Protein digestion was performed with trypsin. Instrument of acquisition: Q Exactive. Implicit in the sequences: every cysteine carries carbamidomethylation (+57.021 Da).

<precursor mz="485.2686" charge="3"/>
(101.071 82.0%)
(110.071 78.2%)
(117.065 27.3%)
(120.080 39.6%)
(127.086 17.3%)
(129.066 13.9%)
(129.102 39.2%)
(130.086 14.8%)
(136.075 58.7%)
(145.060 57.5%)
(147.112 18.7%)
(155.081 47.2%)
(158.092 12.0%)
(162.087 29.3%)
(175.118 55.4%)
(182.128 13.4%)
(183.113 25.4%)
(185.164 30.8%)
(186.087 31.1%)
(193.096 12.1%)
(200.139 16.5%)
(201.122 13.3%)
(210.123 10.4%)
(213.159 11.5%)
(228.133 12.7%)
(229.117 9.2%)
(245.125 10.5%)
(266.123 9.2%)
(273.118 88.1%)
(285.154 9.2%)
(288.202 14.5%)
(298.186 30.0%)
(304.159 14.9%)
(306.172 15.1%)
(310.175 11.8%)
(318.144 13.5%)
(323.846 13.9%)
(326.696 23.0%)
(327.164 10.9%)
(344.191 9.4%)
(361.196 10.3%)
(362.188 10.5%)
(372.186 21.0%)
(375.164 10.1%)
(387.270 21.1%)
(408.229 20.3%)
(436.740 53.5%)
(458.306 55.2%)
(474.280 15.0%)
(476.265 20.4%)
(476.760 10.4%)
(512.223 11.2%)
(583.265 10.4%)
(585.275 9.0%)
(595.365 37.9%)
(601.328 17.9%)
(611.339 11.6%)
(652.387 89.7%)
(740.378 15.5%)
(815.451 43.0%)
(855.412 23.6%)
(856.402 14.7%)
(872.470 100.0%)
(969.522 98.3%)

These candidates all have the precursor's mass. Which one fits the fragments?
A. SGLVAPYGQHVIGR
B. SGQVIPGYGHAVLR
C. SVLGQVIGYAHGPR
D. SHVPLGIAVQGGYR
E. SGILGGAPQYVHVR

B, that is, SGQVIPGYGHAVLR. Matched b and y fragment ions: 2 for A, 16 for B, 2 for C, 1 for D and 3 for E.

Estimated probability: 0.99
Fragment matches:
175.118,y1
288.202,y2
387.270,y3
458.306,y4
595.365,y5
298.186,y5++
652.387,y6
326.696,y6++
815.451,y7
408.229,y7++
872.470,y8
436.740,y8++
969.522,y9
145.060,b2
273.118,b3
372.186,b4
158.092,y1-NH3
117.065,a2
245.125,a3
344.191,a4
127.086,internal PG-CO
155.081,internal PG
185.164,internal VI-CO
186.087,internal GQ
200.139,internal QV-CO
213.159,internal VI
228.133,internal QV
266.123,internal GHA
285.154,internal GQV
318.144,internal PGY
375.164,internal PGYG
512.223,internal PGYGH
101.071,imm(Q)
110.071,imm(H)
136.075,imm(Y)